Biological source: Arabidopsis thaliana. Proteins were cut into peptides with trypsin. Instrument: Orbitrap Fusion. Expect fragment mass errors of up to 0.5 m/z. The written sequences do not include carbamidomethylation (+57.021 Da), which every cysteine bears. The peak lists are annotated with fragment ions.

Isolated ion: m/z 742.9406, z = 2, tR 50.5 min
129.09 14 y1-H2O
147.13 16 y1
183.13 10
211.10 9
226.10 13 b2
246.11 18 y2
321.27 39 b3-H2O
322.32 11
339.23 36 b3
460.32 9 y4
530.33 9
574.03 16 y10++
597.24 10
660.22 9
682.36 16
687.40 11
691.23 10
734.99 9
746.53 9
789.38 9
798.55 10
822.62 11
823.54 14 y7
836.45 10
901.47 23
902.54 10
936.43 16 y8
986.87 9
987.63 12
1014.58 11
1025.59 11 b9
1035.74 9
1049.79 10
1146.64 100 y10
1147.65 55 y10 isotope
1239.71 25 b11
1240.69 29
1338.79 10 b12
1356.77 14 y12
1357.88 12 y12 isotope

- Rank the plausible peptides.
  KPIPLLFSEVDVK (99%)

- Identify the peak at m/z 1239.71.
  The ion b11 accounts for m/z 1239.71: the first 11 residues (KPIPLLFSEVD), charge 1+.